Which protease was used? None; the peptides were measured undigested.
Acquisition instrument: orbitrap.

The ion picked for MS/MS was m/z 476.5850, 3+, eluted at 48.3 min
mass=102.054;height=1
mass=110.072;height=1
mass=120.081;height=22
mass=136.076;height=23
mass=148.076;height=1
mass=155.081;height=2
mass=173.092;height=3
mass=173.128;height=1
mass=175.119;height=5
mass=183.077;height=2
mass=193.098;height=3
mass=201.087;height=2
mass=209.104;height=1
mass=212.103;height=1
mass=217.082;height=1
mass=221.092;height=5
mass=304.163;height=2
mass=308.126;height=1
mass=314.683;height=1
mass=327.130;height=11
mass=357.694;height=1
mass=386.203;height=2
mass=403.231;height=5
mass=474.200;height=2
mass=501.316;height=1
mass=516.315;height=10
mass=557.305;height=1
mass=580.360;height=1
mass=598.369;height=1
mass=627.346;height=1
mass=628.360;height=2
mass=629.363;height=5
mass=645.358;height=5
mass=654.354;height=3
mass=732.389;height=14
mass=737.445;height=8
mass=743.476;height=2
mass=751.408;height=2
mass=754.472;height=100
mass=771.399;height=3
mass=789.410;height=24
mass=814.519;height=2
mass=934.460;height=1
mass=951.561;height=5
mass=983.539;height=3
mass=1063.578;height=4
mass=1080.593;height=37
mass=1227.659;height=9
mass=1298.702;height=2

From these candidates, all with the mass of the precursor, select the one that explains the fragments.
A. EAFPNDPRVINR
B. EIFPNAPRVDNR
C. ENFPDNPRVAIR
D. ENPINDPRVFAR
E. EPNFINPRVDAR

Candidate A. Matched fragment ions of the b and y series: 8 for A, 2 for B, 2 for C, 2 for D and 2 for E.

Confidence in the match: very high
Fragment matches:
  102.05 a1
  120.08 Imm-F
  173.09 a2
  175.12 y1
  183.08 b2-H2O
  201.09 b2
  212.10 int(PN)
  327.13 int(PND)
  474.20 int(FPND)
  501.32 y4
  580.36 int(PRVIN)
  737.45 y6-NH3
  754.47 y6
  983.54 y8
  1063.58 y9-NH3
  1080.59 y9
  1227.66 y10
  1298.70 y11